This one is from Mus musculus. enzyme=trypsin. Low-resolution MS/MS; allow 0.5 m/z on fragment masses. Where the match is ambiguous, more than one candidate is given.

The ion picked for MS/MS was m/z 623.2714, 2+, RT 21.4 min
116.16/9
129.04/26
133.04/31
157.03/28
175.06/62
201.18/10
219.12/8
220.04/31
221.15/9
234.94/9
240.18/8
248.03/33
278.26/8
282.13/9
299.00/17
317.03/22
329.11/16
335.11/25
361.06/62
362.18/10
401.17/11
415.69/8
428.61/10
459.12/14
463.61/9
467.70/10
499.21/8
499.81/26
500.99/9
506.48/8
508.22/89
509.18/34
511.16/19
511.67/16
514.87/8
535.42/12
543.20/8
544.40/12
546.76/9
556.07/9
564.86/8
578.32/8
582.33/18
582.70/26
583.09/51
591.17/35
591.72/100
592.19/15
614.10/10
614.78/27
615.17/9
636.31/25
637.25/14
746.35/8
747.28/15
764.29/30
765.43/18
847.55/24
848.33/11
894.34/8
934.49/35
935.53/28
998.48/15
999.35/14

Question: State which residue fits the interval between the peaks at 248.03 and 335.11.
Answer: The two peaks differ by 87.08; this matches serine (S), residue mass 87.03.

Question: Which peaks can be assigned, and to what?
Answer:
| m/z | ion |
|---|---|
| 175.06 | y1 +R |
| 361.06 | y3 +GE |
| 508.22 | y4 +F |
| 636.31 | y5 +K |
| 764.29 | y6 +Q |
| 998.48 | y8 +SM(ox) |
| 499.81 | y8^2 |
| 543.20 | y9^2 +S |
| 248.03 | b2 +C(cam)S |
| 335.11 | b3 +S |
| 157.03 | y1-H2O |
| 746.35 | y6-H2O |
| 894.34 | y7-NH3 |
| 317.03 | b3-H2O |
| 133.04 | a1 |
| 220.04 | a2 |
| 614.10 | prec-H2O^2 |
| 362.18 | y3 iso1 |
| 509.18 | y4 iso1 |
| 765.43 | y6 iso1 |

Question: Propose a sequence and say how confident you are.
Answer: C(cam)SSM(ox)QKFGER
Certainty: 0.99
Alternatives: none in contention